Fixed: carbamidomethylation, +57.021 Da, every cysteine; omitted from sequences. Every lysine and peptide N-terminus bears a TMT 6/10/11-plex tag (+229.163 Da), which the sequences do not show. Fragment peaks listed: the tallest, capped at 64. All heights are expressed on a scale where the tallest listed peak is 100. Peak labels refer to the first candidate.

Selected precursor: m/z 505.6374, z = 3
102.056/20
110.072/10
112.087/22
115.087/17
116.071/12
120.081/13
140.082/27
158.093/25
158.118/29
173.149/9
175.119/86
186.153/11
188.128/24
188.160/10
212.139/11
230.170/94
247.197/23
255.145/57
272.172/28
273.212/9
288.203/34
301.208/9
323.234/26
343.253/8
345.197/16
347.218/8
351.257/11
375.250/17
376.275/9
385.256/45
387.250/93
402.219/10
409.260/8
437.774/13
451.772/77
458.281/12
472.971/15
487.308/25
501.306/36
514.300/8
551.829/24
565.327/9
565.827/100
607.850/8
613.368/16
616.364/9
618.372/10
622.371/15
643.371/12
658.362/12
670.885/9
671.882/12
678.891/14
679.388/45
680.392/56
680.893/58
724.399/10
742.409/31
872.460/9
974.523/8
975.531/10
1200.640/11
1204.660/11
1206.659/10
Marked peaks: 175.119 -> y(1), 272.172 -> y(2), 385.256 -> y(3), 514.300 -> y(4), 613.368 -> y(5), 742.409 -> y(6), 607.850 -> y(8)^2, 301.208 -> b(1), 387.250 -> b(3)^2, 451.772 -> b(4)^2, 501.306 -> b(5)^2, 565.827 -> b(6)^2, 622.371 -> b(7)^2, 158.093 -> y(1)-NH3, 255.145 -> y(2)-NH3, 724.399 -> y(6)-H2O, 273.212 -> a(1), 102.056 -> imm. E, 112.087 -> imm. R-NH3, 230.170 -> whole tag
Sequence: AKDEVELPR
Confidence: 99%
Alternative assignments: none
PTMs: only the fixed ones; Monoisotopic mass: 1513.8870 Da; Bond coverage: 7 of 8; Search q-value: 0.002; Protein's organism: Mus musculus; Specificity: one end was not made by the enzyme

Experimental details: The sample was prepared from Mus musculus. The sample: strain: C57BL/6 background; material: tibialis anterior muscle; health: mixed: healthy and Duchenne muscular dystrophy models; time: 16 weeks of age; multiplexed genotypes: wild type, mdx, mdx52 (3 mice each); fraction: IEF fraction 62. Enzymatic digestion was performed using trypsin. Instrument and fragmentation method: Q Exactive, HCD.